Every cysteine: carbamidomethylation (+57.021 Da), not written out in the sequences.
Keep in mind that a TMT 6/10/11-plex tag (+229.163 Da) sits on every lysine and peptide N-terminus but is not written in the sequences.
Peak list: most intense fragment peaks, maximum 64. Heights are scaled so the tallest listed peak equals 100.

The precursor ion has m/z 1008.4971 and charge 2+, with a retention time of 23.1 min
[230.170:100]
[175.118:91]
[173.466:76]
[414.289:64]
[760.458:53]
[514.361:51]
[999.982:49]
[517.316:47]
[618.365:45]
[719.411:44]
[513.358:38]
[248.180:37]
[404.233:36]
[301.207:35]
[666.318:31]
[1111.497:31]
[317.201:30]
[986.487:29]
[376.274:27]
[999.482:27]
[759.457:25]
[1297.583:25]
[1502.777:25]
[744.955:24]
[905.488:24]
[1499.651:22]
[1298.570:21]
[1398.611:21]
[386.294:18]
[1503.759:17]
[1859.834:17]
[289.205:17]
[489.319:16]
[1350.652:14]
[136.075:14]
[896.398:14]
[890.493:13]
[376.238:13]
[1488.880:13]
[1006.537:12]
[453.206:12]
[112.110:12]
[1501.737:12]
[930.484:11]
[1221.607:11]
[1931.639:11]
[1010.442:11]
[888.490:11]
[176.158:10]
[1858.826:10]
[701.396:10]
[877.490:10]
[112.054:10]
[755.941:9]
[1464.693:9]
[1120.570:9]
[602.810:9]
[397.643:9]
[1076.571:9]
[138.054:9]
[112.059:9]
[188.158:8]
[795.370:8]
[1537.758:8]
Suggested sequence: SSLTTWTNTENVYDR - firm, 99%
Modifications: only the fixed ones; Theoretical neutral mass: 2014.9799 Da; Error: -0.1 ppm; Intensity explained: 51%; Protein match: Acyltransferase 3 domain-containing protein (CTHT_0021810, G0S3M7); Taxon: Chaetomium thermophilum; Measured neutral mass: 2014.980 Da
Fragment ions: 136.075 = imm(Y), 175.118 = y1, 230.170 = intact tag, 289.205 = a1, 317.201 = b1, 376.238 = a2, 404.233 = b2, 453.206 = y3, 489.319 = a3, 517.316 = b3, 618.365 = b4, 666.318 = y5, 701.396 = b5-H2O, 719.411 = b5, 795.370 = y6, 877.490 = a6, 896.398 = y7, 905.488 = b6, 999.482 = parent-H2O++, 999.982 = parent-NH3++, 1006.537 = b7, 1010.442 = y8, 1111.497 = y9, 1120.570 = b8, 1297.583 = y10, 1350.652 = b10, 1398.611 = y11, 1464.693 = b11, 1499.651 = y12

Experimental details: Material from Thermochaetoides thermophila was analysed. Experimental condition: strain: CGMCC 3.17990; material: mycelium; medium: CCM medium; time: 3 days growth; temperature: 30, 50 and 55 °C mixed in one TMT set; fraction: 18. Digestion was done with trypsin. Setup: Q Exactive Plus, HCD.